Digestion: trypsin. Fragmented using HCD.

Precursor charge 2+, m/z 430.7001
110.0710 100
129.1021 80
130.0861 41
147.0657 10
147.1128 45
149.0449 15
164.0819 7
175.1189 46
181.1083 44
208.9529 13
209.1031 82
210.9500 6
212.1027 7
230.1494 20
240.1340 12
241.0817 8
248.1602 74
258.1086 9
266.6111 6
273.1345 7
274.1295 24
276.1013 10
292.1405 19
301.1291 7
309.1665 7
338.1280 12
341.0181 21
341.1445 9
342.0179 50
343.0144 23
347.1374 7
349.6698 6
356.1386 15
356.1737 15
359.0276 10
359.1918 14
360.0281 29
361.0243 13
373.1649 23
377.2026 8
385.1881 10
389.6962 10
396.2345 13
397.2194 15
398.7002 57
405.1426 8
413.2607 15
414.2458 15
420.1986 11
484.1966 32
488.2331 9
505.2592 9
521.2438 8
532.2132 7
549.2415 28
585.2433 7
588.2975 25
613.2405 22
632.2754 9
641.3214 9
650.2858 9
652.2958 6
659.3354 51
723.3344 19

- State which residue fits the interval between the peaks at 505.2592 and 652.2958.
  The gap comes to 147.0366. The residue that fits is methionine (M) with oxidation, residue mass 147.0354.

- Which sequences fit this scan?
  HAM[Oxidation]QETK 99%

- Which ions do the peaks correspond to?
  147.1128 y(1)
248.1602 y(2)
377.2026 y(3)
505.2592 y(4)
652.2958 y(5)
723.3344 y(6)
209.1031 b(2)
356.1386 b(3)
484.1966 b(4)
613.2405 b(5)
129.1021 y(1)-18
130.0861 y(1)-17
230.1494 y(2)-18
359.1918 y(3)-18
488.2331 y(4)-17
588.2975 y(5)-64
659.3354 y(6)-64
292.1405 b(3)-64
338.1280 b(3)-18
420.1986 b(4)-64
549.2415 b(5)-64
650.2858 b(6)-64
181.1083 a(2)
585.2433 a(5)
398.7002 parent-64^2
258.1086 int QE
276.1013 int M[Oxidation]Q
347.1374 int AM[Oxidation]Q
405.1426 int M[Oxidation]QE
110.0710 imm H